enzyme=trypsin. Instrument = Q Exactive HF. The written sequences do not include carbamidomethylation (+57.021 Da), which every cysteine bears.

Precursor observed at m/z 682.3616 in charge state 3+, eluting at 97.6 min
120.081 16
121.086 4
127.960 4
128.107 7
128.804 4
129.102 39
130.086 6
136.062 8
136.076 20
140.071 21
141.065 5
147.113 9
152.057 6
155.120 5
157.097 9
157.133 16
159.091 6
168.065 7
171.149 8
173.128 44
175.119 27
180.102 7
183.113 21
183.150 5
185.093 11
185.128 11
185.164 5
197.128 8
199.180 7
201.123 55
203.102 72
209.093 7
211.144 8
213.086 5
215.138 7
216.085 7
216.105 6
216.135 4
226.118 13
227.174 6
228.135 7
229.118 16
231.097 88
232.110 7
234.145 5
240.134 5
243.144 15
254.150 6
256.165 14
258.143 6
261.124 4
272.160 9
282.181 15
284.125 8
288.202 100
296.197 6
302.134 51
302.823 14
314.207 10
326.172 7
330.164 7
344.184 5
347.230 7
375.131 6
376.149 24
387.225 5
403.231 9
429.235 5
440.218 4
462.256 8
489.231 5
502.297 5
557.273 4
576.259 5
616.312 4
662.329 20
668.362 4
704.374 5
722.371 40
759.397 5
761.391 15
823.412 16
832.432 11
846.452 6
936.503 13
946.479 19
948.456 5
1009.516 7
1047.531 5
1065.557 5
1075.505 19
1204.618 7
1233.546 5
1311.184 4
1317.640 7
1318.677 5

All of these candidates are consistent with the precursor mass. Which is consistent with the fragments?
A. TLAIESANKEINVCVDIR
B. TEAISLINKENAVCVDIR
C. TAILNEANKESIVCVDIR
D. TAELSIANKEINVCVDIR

B: TEAISLINKENAVCVDIR. Ion matches (b and y): 8 for A, 12 for B, 6 for C and 7 for D.

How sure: 0.99
Identified fragments:
288.20 y(2)
231.10 b(2)
203.10 a(2)
302.13 b(3)
175.12 y(1)
662.33 y(5)
946.48 y(8)
1075.51 y(9)
761.39 y(6)
832.43 y(7)
314.21 int. ISL
272.16 int. AIS
403.23 y(3)
284.13 b(3)-H2O
1317.64 y(11)
254.15 int. AIS-H2O
296.20 int. ISL-H2O
375.13 int. CVD
502.30 y(4)
213.09 b(2)-H2O
Likely co-fragmented peptide: VTVELTPYDLSK [z=2] - y(1) 147.11, b(2) 201.12, y(2) 234.15, y(3) 347.23, b(4) 429.24, y(4) 462.26, y(6) 722.37, y(7) 823.41, y(8) 936.50